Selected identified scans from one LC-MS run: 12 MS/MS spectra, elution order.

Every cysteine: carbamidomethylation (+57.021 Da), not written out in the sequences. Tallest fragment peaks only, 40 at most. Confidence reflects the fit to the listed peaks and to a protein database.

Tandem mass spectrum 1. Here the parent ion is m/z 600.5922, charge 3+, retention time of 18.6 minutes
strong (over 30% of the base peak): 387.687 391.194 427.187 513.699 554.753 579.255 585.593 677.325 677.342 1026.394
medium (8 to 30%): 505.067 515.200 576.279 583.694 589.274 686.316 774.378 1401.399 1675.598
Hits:
1. SGHM[Oxidation]GHAM[Oxidation]ANPTANDTR (confidence 90%)
Formula: C69H110N26O27S2; Share of listed intensity explained: 46%
Assignments:
ion	m/z
y7++	387.687
y3	391.194
b10++	513.699
y5	576.279
y11++	589.274
y6	677.325
y13++	686.316
y7	774.378
b10	1026.394

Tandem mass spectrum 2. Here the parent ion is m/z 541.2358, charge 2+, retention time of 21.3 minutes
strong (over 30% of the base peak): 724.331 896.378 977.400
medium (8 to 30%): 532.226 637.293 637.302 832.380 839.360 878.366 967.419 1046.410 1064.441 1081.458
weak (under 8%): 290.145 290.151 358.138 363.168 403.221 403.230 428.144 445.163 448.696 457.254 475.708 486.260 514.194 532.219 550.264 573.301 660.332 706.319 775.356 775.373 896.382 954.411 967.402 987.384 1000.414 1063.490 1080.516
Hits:
1. NAGDSSM[Oxidation]IDR (confidence 99%)
Formula: C40H68N14O19S; Share of listed intensity explained: 69%
Assignments:
ion	m/z
y2	290.145
b4	358.138
y3	403.230
b5-NH3	428.144
b5	445.163
y8++	448.696
b6-H2O	514.194
p-H2O++	532.226
y4	550.264
y5-CH4SO	573.301
y5	637.293
y6-CH4SO	660.332
y6-H2O	706.319
y6	724.331
y7-CH4SO	775.356
y8-CH4SO	832.380
y7	839.360
y8-H2O	878.366
y8	896.378
y9	967.419
p	1081.458

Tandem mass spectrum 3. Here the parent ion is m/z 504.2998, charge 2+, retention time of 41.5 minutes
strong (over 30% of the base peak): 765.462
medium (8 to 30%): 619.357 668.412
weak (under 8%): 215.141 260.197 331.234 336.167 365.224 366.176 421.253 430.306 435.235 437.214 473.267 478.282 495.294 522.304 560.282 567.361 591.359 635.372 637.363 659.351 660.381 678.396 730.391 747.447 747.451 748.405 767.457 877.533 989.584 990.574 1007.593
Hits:
1. EIPTHVAIK (confidence 99%)
Formula: C46H78N12O13; Share of listed intensity explained: 84%
Assignments:
ion	m/z
a2	215.141
y2	260.197
y3	331.234
internal PTH	336.167
internal HVAI	421.253
y4	430.306
internal PTHV	435.235
p-H2O++	495.294
b5-H2O	560.282
y5	567.361
internal PTHVAI	619.357
b6-H2O	659.351
y6	668.412
b7-H2O	730.391
y7-H2O	747.451
b7	748.405
y7	765.462
p	1007.593

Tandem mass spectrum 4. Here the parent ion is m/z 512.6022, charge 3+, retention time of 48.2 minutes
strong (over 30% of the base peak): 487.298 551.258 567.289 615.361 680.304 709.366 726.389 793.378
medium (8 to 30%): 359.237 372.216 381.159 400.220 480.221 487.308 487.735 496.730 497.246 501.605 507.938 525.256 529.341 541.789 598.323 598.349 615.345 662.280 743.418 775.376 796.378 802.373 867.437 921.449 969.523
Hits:
1. DHQVAELQQQLAR (confidence 99%)
Formula: C64H106N22O22; Share of listed intensity explained: 65%
Assignments:
ion	m/z
y3	359.237
y6++	372.216
b3	381.159
b4	480.221
y4	487.298
b9++	525.256
b5	551.258
y5-NH3	598.323
y5	615.361
b6-H2O	662.280
b6	680.304
y6-NH3	726.389
y6	743.418
b7-H2O	775.376
b7	793.378
b8	921.449

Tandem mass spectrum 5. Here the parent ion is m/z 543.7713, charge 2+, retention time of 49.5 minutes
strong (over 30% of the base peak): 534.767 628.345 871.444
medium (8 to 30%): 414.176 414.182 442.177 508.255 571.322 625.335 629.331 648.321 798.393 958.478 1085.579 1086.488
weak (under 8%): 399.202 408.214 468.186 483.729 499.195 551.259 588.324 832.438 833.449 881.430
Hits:
1. QSGWGGELPR (confidence 90%)
Formula: C47H71N15O15; Share of listed intensity explained: 64%
Assignments:
ion	m/z
y7-NH3++	399.202
b4-NH3	442.177
b5-NH3	499.195
p-H2O++	534.767
y5	571.322
y6	628.345
y8	871.444
y9	958.478

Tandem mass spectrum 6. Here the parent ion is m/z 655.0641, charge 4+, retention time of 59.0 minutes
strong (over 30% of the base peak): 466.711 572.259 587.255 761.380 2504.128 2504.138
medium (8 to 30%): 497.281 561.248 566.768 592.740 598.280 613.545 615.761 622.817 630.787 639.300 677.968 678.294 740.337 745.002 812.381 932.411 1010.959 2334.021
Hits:
1. LGLTNSHFM[Oxidation]DATGLPNPDHYSSAR (confidence 90%)
Formula: C112H169N33O38S; Share of listed intensity explained: 44%
Assignments:
ion	m/z
y8++	466.711
b10++	566.768
y10++	572.259
y18+++	677.968
y20+++	745.002
y8	932.411
y21	2334.021
y23	2504.128

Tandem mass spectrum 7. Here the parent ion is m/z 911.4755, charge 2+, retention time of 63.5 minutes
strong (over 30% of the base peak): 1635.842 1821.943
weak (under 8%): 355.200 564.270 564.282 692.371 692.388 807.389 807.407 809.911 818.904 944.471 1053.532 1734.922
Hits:
1. SVPGTVEVVFDKPEYR (confidence 90%)
Formula: C83H128N20O26; Share of listed intensity explained: 95%
Assignments:
ion	m/z
internal KPE	355.200
y4	564.282
y5	692.371
y6	807.407
y14-NH3++	809.911
y8	1053.532
y14	1635.842
y15	1734.922
p	1821.943

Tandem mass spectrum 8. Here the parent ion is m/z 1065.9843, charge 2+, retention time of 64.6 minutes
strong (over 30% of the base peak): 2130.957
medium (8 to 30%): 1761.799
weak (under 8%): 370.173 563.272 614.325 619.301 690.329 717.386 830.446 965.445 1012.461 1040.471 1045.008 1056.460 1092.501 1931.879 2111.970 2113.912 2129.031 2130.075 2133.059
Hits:
1. SNPAPSDEQIEAAMAGNICR (confidence 90%)
Formula: C85H139N27O33S2; Share of listed intensity explained: 78%
Assignments:
ion	m/z
b4	370.173
y5	619.301
y18++	965.445
y10	1092.501
y16	1761.799
p	2130.957

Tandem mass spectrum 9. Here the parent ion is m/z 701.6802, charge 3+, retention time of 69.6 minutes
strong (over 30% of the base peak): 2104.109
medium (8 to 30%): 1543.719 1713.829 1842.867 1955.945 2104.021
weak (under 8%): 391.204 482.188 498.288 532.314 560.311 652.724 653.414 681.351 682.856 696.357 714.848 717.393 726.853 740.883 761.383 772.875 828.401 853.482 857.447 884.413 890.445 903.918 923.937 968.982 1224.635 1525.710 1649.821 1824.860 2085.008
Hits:
1. FLEGLDGM[Oxidation]DNAAHTVLLDR (confidence 90%)
Formula: C90H143N25O31S; Share of listed intensity explained: 38%
Assignments:
ion	m/z
y9++	498.288
a5	532.314
b5	560.311
y13++	714.848
y7	853.482
y11	1224.635
y14-H2O	1525.710
y14	1543.719
y16-CH4SO	1649.821
y16	1713.829
y17-H2O	1824.860
y17	1842.867
y18	1955.945

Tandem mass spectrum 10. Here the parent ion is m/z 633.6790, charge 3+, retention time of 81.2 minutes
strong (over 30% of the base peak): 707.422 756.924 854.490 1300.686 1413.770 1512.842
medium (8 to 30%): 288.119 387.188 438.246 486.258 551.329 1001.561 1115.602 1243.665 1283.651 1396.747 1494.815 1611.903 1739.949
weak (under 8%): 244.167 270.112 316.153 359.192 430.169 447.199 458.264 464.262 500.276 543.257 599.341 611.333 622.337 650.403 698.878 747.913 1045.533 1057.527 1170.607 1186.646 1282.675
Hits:
1. ASEVVIGGANFFGVLGHPK (confidence 99%)
Formula: C88H135N23O24; Share of listed intensity explained: 90%
Assignments:
ion	m/z
y2	244.167
b3-H2O	270.112
b3	288.119
internal SEV	316.153
a4	359.192
b4	387.188
y4	438.246
a5	458.264
b5	486.258
y5	551.329
b6	599.341
y12++	622.337
y6	650.403
y14-NH3++	698.878
y7	707.422
y15++	756.924
y8	854.490
y9	1001.561
b11	1045.533
y10	1115.602
y11	1186.646
y12	1243.665
y13-NH3	1283.651
y13	1300.686
y14-NH3	1396.747
y14	1413.770
y15	1512.842
y16	1611.903

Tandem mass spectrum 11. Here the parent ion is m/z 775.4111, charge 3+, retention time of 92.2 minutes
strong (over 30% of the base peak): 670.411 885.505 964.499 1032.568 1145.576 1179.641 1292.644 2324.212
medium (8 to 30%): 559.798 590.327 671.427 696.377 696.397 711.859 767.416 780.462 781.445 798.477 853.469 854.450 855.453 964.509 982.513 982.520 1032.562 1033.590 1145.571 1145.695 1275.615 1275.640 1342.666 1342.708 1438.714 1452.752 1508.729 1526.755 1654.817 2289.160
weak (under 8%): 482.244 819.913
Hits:
1. AIHGFGLASQYFFSQPLAELK (confidence 90%)
Formula: C111H162N26O29; Share of listed intensity explained: 76%
Assignments:
ion	m/z
y10++	590.327
y6	670.411
b7	696.377
b13-NH3++	711.859
b8	767.416
y7-H2O	780.462
y7-NH3	781.445
y7	798.477
b9	854.450
y8	885.505
b10-H2O	964.499
b10	982.513
y9	1032.568
b11	1145.576
y10	1179.641
b12-NH3	1275.615
b12	1292.644
y11	1342.708
y12-H2O	1452.752
b14-H2O	1508.729
b14	1526.755
b15	1654.817
p	2324.212

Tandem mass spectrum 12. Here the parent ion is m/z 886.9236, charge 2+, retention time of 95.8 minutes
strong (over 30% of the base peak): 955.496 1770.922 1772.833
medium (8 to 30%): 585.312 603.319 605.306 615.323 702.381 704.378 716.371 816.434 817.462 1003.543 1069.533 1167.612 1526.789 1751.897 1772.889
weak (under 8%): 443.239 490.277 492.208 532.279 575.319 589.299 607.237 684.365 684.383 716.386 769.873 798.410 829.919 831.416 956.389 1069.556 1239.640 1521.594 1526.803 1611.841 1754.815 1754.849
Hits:
1. FSQEDYWLVDLMAR (confidence 90%)
Formula: C81H117N19O24S; Share of listed intensity explained: 23%
Assignments:
ion	m/z
y4	490.277
b4	492.208
y5	605.306
b5	607.237
y6	704.378
y12++	769.873
y7	817.462
b7	956.389
y8	1003.543
p	1772.833

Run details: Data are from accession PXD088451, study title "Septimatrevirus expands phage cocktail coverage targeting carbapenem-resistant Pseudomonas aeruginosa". Proteolysis was carried out with trypsin. Data were collected on timsTOF HT.